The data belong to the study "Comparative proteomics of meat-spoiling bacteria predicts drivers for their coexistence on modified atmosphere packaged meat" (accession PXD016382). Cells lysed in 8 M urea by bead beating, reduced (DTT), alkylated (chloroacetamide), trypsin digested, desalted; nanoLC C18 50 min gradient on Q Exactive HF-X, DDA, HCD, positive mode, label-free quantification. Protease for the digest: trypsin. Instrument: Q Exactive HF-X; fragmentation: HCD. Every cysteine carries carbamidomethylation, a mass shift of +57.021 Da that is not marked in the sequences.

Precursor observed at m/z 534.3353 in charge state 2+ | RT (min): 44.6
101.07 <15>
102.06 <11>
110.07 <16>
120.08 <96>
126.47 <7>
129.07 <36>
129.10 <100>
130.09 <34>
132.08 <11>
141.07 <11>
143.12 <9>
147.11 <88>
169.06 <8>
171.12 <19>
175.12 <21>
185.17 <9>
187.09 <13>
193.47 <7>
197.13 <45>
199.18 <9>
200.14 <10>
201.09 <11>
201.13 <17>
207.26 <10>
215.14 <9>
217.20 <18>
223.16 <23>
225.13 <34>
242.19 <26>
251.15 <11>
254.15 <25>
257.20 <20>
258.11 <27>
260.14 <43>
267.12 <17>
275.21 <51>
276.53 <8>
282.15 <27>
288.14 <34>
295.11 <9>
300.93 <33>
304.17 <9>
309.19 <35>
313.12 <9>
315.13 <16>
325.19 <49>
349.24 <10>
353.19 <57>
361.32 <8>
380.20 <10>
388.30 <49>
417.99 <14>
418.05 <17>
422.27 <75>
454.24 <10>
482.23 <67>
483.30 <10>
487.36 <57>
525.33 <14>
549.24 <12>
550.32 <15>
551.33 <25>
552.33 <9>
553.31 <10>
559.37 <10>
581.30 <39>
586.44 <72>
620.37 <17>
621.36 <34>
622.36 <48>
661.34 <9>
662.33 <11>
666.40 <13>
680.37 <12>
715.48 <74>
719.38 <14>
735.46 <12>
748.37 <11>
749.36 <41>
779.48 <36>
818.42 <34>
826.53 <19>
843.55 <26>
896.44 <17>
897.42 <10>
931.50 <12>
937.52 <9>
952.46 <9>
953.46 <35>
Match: [Gln->pyro-Glu]-QLGAEVVLKK (prob. 0.99)
Precursor error: +16.3 ppm | Matched intensity: 47% | Cleavages seen: 8 of 9 | From protein: ADP-dependent (S)-NAD(P)H-hydrate dehydratase (nnrD, A0AAW8RDM8) | Position in protein: 178-187 | Taxon: Carnobacterium divergens | Observed mass: 1066.656 Da | Residues whose order the peaks leave open: Q1-L2
Assigned peaks: y1-H2O (129.10); y1 (147.11); y8^2 (422.27); y6 (715.48); y5 (586.44); b5 (482.23); b4 (353.19); y4 (487.36); y2 (275.21); a4 (325.19); y3 (388.30); a2 (197.13); b6 (581.30); y1-NH3 (130.09); b2 (225.13); b3 (282.15); GAE internal (258.11); a3 (254.15); y2-H2O (257.20); Imm-Q (101.07); parent-H2O^2 (525.33); b7 (680.37); Imm-E (102.06); a5 (454.24); y6-H2O^2 (349.24)